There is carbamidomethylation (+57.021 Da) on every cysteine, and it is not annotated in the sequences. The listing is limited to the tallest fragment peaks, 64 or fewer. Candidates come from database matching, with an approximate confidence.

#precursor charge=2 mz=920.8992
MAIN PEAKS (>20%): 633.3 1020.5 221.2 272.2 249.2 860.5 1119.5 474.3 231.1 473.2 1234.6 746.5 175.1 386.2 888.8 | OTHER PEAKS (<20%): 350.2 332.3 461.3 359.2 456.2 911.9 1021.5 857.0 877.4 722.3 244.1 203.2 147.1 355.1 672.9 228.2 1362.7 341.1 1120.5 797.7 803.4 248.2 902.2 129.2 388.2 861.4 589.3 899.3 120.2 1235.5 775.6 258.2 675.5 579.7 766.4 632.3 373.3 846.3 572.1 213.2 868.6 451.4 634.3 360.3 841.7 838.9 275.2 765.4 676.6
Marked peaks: 175.1 [y1 +R], 272.2 [y2 +P], 386.2 [y3 +N], 473.2 [y4 +S], 633.3 [y5 +C], 860.5 [y7 +NI], 1020.5 [y8 +C], 1119.5 [y9 +V], 1234.6 [y10 +D], 1362.7 [y11 +Q], 249.2 [b2 +TF], 350.2 [b3 +T], 722.3 [b6 +EQD], 456.2 [y4-NH3], 672.9 [y11-H2O^2+], 231.1 [b2-H2O], 332.3 [b3-H2O], 461.3 [b4-H2O], 589.3 [b5-H2O], 803.4 [b7-H2O], 221.2 [a2], 451.4 [a4], 746.5 [y6 or y12^2+], 911.9 [precursor-H2O^2+], 120.2 [F immonium], 634.3 [y5 isotope], 861.4 [y7 isotope], 1021.5 [y8 isotope], 1120.5 [y9 isotope], 1235.5 [y10 isotope]
Hits:
#1 TFTEQDVCNICSNPR	99%
Elemental formula: C74H117N23O28S2
Theoretical neutral mass: 1839.7880 Da
Mass error: -2.2 ppm
Matched intensity: 70%
Bond coverage: 12 of 14
Order taken from the database: T1-F2, N9-I10

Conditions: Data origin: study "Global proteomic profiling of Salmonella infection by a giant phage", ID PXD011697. Species: Salmonella phage SPN3US. Sample conditions: material: cells; medium: M9CA medium with glucose. The digest was prepared with trypsin. What were the spectra measured on? Orbitrap Fusion Lumos. Fragment tolerance: 0.5 m/z.